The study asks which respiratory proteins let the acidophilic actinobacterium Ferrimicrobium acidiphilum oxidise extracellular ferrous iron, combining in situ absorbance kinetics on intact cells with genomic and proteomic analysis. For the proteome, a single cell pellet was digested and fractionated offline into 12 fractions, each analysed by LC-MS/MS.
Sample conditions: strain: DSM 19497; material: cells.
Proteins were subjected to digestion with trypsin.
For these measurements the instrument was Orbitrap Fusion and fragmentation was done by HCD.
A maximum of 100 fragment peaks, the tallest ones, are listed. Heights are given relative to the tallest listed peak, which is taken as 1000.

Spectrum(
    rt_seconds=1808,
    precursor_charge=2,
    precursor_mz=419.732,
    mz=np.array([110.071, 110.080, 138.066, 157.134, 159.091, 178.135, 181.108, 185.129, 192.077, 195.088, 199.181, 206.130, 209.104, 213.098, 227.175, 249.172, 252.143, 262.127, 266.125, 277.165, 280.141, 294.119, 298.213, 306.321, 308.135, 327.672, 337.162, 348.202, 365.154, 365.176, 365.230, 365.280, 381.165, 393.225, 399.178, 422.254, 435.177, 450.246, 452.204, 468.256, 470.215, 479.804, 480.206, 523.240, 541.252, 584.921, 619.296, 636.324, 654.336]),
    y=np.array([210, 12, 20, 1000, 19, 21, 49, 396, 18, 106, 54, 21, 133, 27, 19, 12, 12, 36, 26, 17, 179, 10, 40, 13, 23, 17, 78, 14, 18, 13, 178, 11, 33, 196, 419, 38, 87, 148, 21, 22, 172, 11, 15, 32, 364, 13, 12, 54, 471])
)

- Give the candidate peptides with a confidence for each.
  ALLAAHGW
Confidence: 95%

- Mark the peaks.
  399.18,y3
470.22,y4
541.25,y5
654.34,y6
327.67,y6++
185.13,b2
298.21,b3
381.17,y3-H2O
452.20,y4-H2O
157.13,a2
181.11,AH-CO internal
195.09,HG internal
199.18,LL-CO internal
209.10,AH internal
227.18,LL internal
266.13,AHG internal
280.14,AAH internal
337.16,AAHG internal
393.23,LAAH internal
110.07,H immonium
159.09,W immonium

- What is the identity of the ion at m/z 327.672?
  Peak m/z 327.672 -> y6++: the last 6 residues (LAAHGW), charge 2+.

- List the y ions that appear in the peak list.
  y3, y4, y5 and y6.

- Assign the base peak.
  m/z: 157.134 | Ion: a2 | Description: the first 2 residues (AL), charge 1+, minus CO